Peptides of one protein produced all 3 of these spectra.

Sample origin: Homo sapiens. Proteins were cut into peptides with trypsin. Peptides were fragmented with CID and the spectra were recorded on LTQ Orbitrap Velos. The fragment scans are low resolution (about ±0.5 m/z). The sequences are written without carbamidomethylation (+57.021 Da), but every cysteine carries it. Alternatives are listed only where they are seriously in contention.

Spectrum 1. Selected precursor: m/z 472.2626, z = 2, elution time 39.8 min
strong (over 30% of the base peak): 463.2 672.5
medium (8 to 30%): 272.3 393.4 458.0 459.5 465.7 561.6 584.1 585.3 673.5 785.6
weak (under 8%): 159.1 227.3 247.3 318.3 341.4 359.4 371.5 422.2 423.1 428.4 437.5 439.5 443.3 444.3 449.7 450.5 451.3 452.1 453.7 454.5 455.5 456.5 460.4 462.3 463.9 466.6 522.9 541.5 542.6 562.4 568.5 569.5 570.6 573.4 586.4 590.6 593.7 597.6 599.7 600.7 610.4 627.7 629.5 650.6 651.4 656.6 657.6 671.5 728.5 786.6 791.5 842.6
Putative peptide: TGISDVFAK[+6.0201]
Confidence: very strong
Peak assignments: y3 371.5 | y6 672.5 | y7 785.6 | y7++ 393.4 | y8 842.6 | b2 159.1 | b3 272.3 | b4 359.4 | b6 573.4 | b8 791.5 | prec-H2O++ 463.2 | y6 iso1 673.5 | y7 iso1 786.6

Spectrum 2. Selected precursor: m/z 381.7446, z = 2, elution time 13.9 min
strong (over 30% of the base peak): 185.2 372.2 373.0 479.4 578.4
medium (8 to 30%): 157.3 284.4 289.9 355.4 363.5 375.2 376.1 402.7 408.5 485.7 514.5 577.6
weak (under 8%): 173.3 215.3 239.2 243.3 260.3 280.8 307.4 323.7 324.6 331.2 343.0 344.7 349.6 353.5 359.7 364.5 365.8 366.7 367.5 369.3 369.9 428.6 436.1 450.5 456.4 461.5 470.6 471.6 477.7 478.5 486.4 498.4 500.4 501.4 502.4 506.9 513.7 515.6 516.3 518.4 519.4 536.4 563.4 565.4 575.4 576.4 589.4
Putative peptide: ALVATPGK[+6.0201]
Confidence: strong
Peak assignments: y3 307.4 | y4 408.5 | y5 479.4 | y6 578.4 | y6++ 289.9 | b2 185.2 | b3 284.4 | b4 355.4 | b5 456.4 | a2 157.3

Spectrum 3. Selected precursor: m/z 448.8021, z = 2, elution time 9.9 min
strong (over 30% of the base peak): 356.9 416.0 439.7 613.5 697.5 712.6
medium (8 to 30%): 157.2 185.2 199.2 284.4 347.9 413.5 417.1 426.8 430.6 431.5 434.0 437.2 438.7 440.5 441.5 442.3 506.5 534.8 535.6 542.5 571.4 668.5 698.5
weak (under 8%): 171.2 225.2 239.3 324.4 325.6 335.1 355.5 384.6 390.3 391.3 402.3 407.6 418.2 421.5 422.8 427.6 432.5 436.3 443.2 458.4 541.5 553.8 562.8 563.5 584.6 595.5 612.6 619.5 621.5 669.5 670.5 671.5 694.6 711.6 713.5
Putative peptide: ALVATPGK[+6.0201]K[+6.0201]
Confidence: very strong
Peak assignments: y4 441.5 | y5 542.5 | y6 613.5 | y7 712.6 | y7++ 356.9 | y8++ 413.5 | b2 185.2 | b3 284.4 | b4 355.5 | y6-H2O 595.5 | y7-H2O 694.6 | a2 157.2 | prec-H2O++ 439.7 | y7 iso1 713.5

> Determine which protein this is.
Nucleolin (NCL, P19338).

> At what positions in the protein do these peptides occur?
ALVATPGK (117-124), ALVATPGKK (117-125), TGISDVFAK (325-333).

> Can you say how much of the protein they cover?
Out of 710 residues, 18; that is 3%.